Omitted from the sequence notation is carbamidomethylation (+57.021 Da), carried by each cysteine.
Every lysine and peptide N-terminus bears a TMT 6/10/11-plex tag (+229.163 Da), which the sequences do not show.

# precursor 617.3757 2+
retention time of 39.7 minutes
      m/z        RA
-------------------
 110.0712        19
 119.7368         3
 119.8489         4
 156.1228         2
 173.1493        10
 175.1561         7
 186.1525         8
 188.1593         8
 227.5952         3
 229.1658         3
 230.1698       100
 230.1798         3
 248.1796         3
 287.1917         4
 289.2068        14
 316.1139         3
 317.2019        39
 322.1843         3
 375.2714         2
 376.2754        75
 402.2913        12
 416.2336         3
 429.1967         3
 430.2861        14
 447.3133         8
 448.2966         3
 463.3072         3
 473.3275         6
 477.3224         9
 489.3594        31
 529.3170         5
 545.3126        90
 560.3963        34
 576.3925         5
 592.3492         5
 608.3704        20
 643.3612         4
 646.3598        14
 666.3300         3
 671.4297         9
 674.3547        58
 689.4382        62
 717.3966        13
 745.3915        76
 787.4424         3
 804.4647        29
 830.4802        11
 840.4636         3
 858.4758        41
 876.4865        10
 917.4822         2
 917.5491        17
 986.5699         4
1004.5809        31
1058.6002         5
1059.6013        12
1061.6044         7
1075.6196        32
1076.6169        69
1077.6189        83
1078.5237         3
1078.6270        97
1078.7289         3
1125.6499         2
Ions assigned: intact tag 230.1698, a1 289.2068, int(DEA) 316.1139, b1 317.2019, y1 376.2754, a2 402.2913, int(LDEA) 429.1967, b2 430.2861, y2 489.3594, b3 545.3126, y3 560.3963, precursor-H2O(2+) 608.3704, a4 646.3598, y4-H2O 671.4297, b4 674.3547, y4 689.4382, a5 717.3966, b5 745.3915, y5-NH3 787.4424, y5 804.4647, a6 830.4802, b6-H2O 840.4636, b6 858.4758, y6 917.5491
Suggested sequence: SLDEAIK
Reliability: confident
Other contenders: nothing close
Mods: only the fixed ones | Theoretical neutral mass: 1232.7382 Da | Precursor error: -1.1 ppm | Intensity explained: 61% | Backbone bonds with an ion: 6 of 6 | Neutral mass: 1232.737 Da

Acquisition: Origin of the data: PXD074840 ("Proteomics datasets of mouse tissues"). The sample analysed here came from Mus musculus. Recorded for this sample: strain: C57BL/6N; sex: male and female mixed in TMT set. The enzyme used for digestion was trypsin. Instrument: Orbitrap Exploris 240; fragmentation: HCD.